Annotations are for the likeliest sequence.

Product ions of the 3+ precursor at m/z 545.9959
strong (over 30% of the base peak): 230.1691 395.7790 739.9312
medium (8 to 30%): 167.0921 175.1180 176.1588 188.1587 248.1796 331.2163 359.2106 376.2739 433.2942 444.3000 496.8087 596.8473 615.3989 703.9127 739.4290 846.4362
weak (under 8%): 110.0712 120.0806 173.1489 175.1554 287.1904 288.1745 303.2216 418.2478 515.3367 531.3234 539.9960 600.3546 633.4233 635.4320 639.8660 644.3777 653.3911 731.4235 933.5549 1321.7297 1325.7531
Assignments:
230.1691 tag ion
303.2216 a1
331.2163 b1
376.2739 y1
395.7790 y3 2+
433.2942 y2
444.3000 b2
496.8087 y5 2+
515.3367 b3
539.9960 parent-H2O 3+
596.8473 y7 2+
644.3777 b4
653.3911 y8 2+
846.4362 b6
Suggested sequence: [TMT6plex]-TLAESDK[TMT6plex]GK[TMT6plex]
Match confidence: very likely, 90%
Runners-up: n/a
PTMs: a TMT 6/10/11-plex tag on the N-terminus, a TMT 6/10/11-plex tag on K7 and a TMT 6/10/11-plex tag on K9
Theoretical neutral mass: 1634.9812 Da
Mass error: -9.3 ppm
Share of listed intensity explained: 53%
Backbone bonds with an ion: 7 of 8
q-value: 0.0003
Order not shown by the fragments: S5-D6

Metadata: The biological material was derived from Mus musculus. Sample conditions: material: CD4+ T cell blasts; extract: streptavidin affinity purification; mixed: p110δ-AviTag vs control pull-down, unstimulated vs TCR-stimulated. For digestion, trypsin was used. Spectra from Q Exactive Plus, fragmentation method HCD.